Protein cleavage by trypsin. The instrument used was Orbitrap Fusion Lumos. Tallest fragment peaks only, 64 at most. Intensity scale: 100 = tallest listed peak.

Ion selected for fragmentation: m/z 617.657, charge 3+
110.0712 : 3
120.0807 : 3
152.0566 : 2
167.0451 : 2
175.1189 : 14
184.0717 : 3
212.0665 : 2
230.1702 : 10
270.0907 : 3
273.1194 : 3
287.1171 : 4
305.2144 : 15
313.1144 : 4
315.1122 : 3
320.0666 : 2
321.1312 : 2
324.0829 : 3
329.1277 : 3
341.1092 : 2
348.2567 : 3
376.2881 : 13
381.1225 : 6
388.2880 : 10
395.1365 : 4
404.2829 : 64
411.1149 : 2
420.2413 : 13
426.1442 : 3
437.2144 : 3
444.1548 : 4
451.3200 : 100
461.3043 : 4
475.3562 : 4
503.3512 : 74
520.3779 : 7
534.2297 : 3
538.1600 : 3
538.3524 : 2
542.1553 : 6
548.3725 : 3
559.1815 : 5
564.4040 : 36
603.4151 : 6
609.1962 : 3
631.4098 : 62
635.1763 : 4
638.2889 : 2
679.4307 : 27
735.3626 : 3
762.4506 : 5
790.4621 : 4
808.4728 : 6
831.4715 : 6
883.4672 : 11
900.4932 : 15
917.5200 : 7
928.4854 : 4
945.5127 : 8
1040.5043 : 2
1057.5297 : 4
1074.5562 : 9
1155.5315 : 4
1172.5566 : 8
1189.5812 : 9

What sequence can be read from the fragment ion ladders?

The neutral mass is 1849.949 Da for the 3+ precursor at m/z 617.657.

y ions read from the C-terminal end; the starting point is water plus a proton (19.018):
y1 451.3200: +432.3022 = K(+304.21)
y2 564.4040: +113.0840 = L/I
y3 679.4307: +115.0267 = D
y4 808.4728: +129.0421 = E
End of the y ladder to MH+: 1042.48 = unidentified residues

Beginning at a proton (1.007), read the b ions from the N-terminus:
b1 404.2829: +403.2756 = V with the terminal +304.21
b2 503.3512: +99.0683 = V
b3 631.4098: +128.0586 = Q
b4 762.4506: +131.0408 = M

Given the precursor mass, the b ion at 762.4506 and the y ion at 808.4728 break bonds that are 281.04 apart: unidentified residues

Partial sequence: (+304.21)-VVQM[gap 281.04]EDLK(+304.21). Mass does not tell L from I, so L stands for either.

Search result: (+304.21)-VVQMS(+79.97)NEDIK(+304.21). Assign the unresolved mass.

The gap of 281.04 is S(+79.97)N, calculated 281.041.
Peptide mass: 1849.951 Da (calculated).

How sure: 0.99
Ion assignments:
y1 451.3200
y2 564.4040
y3 679.4307
y4 808.4728
b1 404.2829
b2 503.3512
b3 631.4098
b4 762.4506
y4-H2O 790.4621
b5-H3PO4 831.4715
b6-H3PO4 945.5127
b7-H3PO4 1074.5562
b8-H3PO4 1189.5812
a1 376.2881
a2 475.3562
a3 603.4151
tag ion 305.2144